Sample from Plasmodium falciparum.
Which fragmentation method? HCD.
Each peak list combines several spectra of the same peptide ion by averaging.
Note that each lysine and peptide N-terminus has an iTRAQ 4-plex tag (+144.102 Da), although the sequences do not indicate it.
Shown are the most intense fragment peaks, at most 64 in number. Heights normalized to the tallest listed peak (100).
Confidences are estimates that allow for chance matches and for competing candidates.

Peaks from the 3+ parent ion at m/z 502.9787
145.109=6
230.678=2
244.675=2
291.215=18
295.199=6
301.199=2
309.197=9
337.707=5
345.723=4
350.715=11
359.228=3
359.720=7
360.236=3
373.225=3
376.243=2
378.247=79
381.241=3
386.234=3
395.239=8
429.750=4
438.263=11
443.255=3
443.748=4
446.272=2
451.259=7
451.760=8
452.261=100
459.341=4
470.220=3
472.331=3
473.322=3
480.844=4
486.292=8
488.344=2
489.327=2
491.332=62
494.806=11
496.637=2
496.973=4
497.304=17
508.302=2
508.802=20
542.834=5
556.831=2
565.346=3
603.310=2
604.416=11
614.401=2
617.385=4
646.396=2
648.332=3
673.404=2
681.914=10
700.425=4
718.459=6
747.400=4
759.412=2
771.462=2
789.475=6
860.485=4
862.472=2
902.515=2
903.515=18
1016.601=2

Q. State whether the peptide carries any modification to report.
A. No reportable modification.

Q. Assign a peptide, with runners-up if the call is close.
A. AKETANIISK (prob. 99%)

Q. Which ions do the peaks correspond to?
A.
145.109 whole tag
244.675 b2++
291.215 y1+
309.197 b3++
350.715 b4-H2O++
359.720 b4++
360.236 y2-H2O+
378.247 y2+
386.234 b5-H2O++
395.239 b5++
443.255 b6-H2O++
443.748 b6-NH3++
452.261 b6++
473.322 y3-H2O+
488.344 b2+
491.332 y3+
496.973 prec-H2O+++
497.304 prec-NH3+++
508.802 b7++
556.831 b8-NH3++
565.346 b8++
604.416 y4+
617.385 b3+
646.396 y9++
700.425 b4-H2O+
771.462 b5-H2O+
789.475 b5+
903.515 b6+
1016.601 b7+

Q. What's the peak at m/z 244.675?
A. The peak at m/z 244.675 comes from b2++, that is, the first 2 residues (AK), charge 2+.